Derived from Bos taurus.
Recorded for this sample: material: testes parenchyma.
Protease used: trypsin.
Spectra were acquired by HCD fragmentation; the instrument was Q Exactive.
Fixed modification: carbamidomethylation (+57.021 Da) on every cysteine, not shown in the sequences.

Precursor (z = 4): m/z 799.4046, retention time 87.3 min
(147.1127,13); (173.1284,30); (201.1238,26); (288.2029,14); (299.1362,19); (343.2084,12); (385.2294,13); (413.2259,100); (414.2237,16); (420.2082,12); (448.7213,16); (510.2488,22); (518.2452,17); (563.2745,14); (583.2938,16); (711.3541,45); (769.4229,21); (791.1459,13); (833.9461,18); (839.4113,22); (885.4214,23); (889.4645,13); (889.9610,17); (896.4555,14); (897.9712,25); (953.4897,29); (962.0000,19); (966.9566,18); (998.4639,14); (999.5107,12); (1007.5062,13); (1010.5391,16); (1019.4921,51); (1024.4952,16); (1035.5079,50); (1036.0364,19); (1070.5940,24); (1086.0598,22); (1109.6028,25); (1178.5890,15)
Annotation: 288.20: y2, 1010.54: y8, 1109.60: y9, 769.42: y13(2+), 833.95: y14(2+), 897.97: y15(2+), 962.00: y16(2+), 1086.06: y18(2+), 1178.59: y20(2+), 413.23: b5, 583.29: b7, 711.35: b8, 839.41: b9, 420.21: b9(2+), 448.72: b10(2+), 1024.50: b11, 563.27: b12(2+), 1007.51: b28(3+), 889.46: y15-NH3(2+), 953.49: y16-NH3(2+), 385.23: a5, 173.13: int TV-CO, 201.12: int TV, 299.14: int P[Oxidation]GQ, 889.96: y15-NH3(2+) iso1
Rank 1: RGAGAP[Oxidation]GQQGQTFQQELDTVVNTQHEILR - 75%